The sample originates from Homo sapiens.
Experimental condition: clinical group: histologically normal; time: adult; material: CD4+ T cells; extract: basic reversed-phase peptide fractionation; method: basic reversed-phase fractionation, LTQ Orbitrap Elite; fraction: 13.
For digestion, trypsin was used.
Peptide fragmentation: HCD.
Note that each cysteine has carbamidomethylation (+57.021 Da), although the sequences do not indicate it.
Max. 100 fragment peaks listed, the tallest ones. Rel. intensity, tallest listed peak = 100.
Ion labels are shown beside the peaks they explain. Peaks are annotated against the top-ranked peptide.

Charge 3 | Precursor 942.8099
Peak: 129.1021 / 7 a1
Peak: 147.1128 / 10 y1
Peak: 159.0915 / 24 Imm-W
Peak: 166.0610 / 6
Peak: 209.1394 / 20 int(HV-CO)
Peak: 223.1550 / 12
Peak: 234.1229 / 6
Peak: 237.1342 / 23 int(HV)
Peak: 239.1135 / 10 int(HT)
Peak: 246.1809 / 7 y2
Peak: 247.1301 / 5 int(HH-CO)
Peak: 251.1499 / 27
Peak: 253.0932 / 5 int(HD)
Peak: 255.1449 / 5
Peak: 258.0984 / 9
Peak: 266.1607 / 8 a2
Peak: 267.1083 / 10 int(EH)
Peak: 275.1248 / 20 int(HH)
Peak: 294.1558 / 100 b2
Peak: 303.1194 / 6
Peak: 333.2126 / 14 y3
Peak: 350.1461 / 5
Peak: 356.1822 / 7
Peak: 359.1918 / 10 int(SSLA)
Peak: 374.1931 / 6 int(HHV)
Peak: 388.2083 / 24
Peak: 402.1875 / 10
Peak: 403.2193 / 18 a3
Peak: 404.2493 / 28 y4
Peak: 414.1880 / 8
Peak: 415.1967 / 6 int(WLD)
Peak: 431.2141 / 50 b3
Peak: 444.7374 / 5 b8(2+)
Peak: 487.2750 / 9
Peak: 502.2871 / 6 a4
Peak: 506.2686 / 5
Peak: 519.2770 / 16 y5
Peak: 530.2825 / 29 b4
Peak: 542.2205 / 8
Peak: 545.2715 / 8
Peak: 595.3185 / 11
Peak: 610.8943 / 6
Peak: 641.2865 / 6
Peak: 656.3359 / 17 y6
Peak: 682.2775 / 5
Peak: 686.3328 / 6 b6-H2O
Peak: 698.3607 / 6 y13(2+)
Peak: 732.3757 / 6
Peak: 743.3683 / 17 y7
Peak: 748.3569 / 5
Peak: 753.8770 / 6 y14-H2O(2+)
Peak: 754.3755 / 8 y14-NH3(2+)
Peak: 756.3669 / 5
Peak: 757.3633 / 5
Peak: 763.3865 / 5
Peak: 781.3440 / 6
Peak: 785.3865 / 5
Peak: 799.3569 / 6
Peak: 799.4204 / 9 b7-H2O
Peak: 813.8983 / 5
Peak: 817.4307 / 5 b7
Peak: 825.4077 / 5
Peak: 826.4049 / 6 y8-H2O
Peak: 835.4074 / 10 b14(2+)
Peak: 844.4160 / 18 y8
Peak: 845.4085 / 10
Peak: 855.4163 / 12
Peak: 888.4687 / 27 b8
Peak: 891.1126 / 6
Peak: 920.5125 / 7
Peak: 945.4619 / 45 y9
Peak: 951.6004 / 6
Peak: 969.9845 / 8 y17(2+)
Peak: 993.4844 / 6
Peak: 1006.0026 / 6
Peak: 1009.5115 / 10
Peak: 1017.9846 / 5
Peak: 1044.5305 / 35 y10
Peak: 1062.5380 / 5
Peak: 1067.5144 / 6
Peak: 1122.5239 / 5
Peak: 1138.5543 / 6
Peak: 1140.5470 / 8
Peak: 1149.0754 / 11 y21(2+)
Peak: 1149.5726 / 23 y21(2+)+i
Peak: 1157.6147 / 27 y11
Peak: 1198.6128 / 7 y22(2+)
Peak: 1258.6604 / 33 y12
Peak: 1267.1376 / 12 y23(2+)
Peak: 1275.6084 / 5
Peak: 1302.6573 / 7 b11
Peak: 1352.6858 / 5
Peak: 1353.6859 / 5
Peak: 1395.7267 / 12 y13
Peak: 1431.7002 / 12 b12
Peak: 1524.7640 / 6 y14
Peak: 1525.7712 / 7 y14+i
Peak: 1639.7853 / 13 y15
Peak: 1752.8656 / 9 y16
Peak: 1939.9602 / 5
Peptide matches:
1. (+43.01)-LHHVSSLAWLDEHTLVTTSHDASVK (99%)
PTMs: carbamylation on the N-terminus
Monoisotopic mass: 2825.4097 Da
Precursor error: -0.6 ppm
Share of listed intensity explained: 70%
Bonds covered: 21 of 24
Protein: WD repeat-containing protein 1 (WDR1, O75083)
Protein positions: 576-600
Taxon: Homo sapiens
Order not shown by the fragments: L1-H2, S5-L7